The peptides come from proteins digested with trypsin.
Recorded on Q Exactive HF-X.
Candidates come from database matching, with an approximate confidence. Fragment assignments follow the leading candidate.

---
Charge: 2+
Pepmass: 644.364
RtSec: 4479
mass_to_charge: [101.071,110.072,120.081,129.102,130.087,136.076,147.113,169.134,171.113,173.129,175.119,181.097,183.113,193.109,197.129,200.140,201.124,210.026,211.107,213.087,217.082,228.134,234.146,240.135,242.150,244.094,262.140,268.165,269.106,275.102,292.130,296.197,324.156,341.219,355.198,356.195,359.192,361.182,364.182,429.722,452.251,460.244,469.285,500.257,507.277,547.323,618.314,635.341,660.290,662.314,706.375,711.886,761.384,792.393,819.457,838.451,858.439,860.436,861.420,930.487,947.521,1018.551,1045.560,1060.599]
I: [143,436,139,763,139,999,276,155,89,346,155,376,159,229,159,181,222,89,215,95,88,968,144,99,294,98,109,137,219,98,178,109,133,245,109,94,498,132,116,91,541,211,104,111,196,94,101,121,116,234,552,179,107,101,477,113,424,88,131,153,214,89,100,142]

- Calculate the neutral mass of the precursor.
  1286.713 Da, found by subtracting 1.00728 from the m/z and multiplying the difference by 2.

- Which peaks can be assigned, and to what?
  imm Q: 101.071
y1-H2O: 129.102
y1-NH3: 130.087
y1: 147.113
a2: 200.140
b2-NH3: 211.107
b2: 228.134
y2: 234.146
b3: 341.219
internal NLQ: 356.195
b4-NH3: 452.251
b4: 469.285
y5: 507.277
y6-NH3: 618.314
y6: 635.341
y7: 706.375
y8: 819.457
y9-NH3: 930.487
y9: 947.521
y10: 1060.599

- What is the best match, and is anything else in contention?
  LNLQIAQSSVSK, 99%

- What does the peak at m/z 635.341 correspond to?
  At m/z 635.341: y6, corresponding to the last 6 residues (QSSVSK), charge 1+.

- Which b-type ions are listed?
  b2, b3 and b4.

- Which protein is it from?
  COMM domain-containing protein (DPMN_135134, A0A9D4FYL2, Dreissena polymorpha), residues 104 to 115.